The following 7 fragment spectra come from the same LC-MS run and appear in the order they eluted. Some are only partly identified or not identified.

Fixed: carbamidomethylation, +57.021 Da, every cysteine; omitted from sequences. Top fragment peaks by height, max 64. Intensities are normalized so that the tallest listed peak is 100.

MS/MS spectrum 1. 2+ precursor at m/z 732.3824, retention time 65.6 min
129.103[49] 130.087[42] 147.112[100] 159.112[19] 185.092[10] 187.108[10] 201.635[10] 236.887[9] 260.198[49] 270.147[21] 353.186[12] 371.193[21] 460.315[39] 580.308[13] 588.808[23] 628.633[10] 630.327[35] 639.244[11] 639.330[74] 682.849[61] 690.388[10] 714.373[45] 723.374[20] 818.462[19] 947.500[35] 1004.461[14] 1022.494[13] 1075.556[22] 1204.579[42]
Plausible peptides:
1. VSTTQEDKDSILK: 0.99
Source protein: Multidrug resistance-associated protein 1 (TRIADDRAFT_50946, B3S9B6)
Precursor neutral mass: 1462.750 Da
Ions assigned:
147.112	y1
260.198	y2
460.315	y4
818.462	y7
947.500	y8
1075.556	y9
588.808	y10(2+)
639.330	y11(2+)
682.849	y12(2+)
187.108	b2
1004.461	b9
1204.579	b11
129.103	y1-H2O
130.087	y1-NH3
630.327	y11-H2O(2+)
270.147	b3-H2O
371.193	b4-H2O
159.112	a2
723.374	precursor-H2O(2+)

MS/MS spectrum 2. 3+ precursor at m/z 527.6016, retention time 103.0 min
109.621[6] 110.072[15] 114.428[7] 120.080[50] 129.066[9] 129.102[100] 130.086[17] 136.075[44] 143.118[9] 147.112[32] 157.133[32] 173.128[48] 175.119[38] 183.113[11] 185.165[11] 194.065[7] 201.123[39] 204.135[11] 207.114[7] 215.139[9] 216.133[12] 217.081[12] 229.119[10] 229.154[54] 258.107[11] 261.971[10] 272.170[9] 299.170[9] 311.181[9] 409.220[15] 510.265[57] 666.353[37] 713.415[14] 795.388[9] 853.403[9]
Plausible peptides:
1. SKEALEQEGVTFSR: 0.90
Source protein: Small ribosomal subunit protein mS23 (TRIADDRAFT_52685, B3RJU9)
Precursor neutral mass: 1579.783 Da
Ions assigned:
175.119	y1
409.220	y3
510.265	y4
666.353	y6
795.388	y7
216.133	b2
120.080	imm(F)

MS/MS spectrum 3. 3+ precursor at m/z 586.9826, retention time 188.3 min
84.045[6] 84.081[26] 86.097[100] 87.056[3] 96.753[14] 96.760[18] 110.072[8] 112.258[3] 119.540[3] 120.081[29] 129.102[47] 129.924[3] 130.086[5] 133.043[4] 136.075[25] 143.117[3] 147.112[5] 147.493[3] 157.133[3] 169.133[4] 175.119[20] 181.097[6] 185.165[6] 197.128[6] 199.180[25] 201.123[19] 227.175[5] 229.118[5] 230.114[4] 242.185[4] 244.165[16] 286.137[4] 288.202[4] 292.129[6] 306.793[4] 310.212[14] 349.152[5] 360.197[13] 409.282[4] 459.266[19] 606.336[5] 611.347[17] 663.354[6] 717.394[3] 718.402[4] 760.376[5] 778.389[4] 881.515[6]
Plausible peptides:
1. KIPVLVGNCDGFVANR: 0.90
Source protein: Peroxisomal bifunctional enzyme (TRIADDRAFT_63801, B3RQJ3)
Precursor neutral mass: 1757.926 Da
Ions assigned:
175.119	y1
360.197	y3
459.266	y4
606.336	y5
663.354	y6
778.389	y7
242.185	b2
760.376	y7-H2O
310.212	internal-IPV
409.282	internal-PVLV
84.081	imm(K-NH3)
86.097	imm(L/I)
87.056	imm(N)
120.081	imm(F)
133.043	imm(C(cam))

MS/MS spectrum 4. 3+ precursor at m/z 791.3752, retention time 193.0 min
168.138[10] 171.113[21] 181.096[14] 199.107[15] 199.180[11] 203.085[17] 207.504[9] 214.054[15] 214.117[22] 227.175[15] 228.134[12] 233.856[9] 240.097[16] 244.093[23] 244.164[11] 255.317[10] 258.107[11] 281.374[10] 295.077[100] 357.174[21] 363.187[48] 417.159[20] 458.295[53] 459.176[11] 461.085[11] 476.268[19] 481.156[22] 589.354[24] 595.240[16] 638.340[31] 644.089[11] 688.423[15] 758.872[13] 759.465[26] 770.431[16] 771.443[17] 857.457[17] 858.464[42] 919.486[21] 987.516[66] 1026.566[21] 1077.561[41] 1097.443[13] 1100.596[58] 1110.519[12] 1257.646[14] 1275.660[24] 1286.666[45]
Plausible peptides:
1. VNYM(+15.99)QTSEQPTGTCAVLLTDK: 0.90
Source protein: Adenosine kinase (TRIADDRAFT_50549, B3S1W1)
Precursor neutral mass: 2371.104 Da
Ions assigned:
363.187	y3
476.268	y4
589.354	y5
688.423	y6
759.465	y7
919.486	y8
1077.561	y10
1275.660	y12
638.340	y12(2+)
214.117	b2
1097.443	b9
1257.646	y12-H2O
357.174	internal-PTGT

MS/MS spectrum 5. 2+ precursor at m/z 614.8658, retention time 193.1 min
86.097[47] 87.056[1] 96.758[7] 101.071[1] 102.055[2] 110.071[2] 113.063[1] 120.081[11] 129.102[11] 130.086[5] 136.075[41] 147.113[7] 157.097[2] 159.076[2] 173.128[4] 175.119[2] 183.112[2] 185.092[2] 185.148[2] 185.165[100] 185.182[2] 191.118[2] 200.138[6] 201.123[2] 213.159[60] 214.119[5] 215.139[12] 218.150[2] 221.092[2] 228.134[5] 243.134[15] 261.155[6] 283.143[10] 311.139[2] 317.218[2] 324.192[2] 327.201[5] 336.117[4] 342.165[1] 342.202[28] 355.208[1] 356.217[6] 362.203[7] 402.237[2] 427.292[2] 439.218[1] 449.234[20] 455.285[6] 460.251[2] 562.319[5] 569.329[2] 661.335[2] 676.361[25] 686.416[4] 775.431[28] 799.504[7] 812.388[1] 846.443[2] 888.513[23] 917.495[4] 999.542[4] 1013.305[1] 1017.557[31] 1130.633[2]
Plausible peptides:
1. TGTGIIIISPTR: 0.65
Precursor neutral mass: 1227.717 Da
Ions assigned:
175.119	y1
460.251	y4
686.416	y6
799.504	y7
159.076	b2
355.208	y3-H2O
86.097	imm(L/I)
Further peaks fit a co-eluting peptide: VLELVNISTNK, 2+, precursor 615.36. Ions: y1 147.113, b2 213.159, y2 261.155, b3 342.202, y3 362.203, y4 449.234, b4 455.285, y5 562.319, y6 676.361, y7 775.431, y8 888.513, y9 1017.557, y10 1130.633

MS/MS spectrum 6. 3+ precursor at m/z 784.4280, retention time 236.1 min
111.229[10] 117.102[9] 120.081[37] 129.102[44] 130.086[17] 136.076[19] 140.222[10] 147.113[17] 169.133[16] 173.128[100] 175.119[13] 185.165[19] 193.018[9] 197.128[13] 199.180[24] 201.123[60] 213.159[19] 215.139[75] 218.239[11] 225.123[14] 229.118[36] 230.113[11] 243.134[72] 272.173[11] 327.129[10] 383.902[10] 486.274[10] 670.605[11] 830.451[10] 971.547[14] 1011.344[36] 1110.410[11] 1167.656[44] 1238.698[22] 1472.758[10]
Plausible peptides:
1. EIIITSGGENVAPVPIEEDIKK: 0.60
Precursor neutral mass: 2350.262 Da
Ions assigned:
147.113	y1
971.547	y8
486.274	y8(2+)
1167.656	y10
1238.698	y11
243.134	b2
129.102	y1-H2O
130.086	y1-NH3
225.123	b2-H2O
215.139	a2

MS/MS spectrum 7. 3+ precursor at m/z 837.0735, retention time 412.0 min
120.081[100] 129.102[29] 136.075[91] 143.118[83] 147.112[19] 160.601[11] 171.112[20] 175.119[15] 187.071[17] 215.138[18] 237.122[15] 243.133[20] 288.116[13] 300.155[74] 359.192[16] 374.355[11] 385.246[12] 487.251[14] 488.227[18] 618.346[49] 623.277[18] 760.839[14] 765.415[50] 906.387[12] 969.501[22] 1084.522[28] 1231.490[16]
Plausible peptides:
1. GLESFSQLIDATYDGFFIQETK: 0.90
Source protein: Beta-hexosaminidase (TRIADDRAFT_60782, B3S8X9)
Precursor neutral mass: 2508.199 Da
Ions assigned:
147.112	y1
618.346	y5
765.415	y6
969.501	y8
1084.522	y9
171.112	b2
300.155	b3
129.102	y1-H2O
359.192	y3-H2O
487.251	y4-H2O
143.118	a2
187.071	internal-DA
215.138	internal-LE-CO
243.133	internal-LE
288.116	internal-DAT
120.081	imm(F)
136.075	imm(Y)

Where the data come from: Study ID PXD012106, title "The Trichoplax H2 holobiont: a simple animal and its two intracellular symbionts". The biological material was derived from Trichoplax sp. H2. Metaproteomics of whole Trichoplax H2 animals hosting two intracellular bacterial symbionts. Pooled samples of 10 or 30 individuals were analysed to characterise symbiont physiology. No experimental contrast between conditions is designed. Sample conditions: material: whole animals. Digested with trypsin. Spectra were acquired by HCD fragmentation; the instrument was Q Exactive.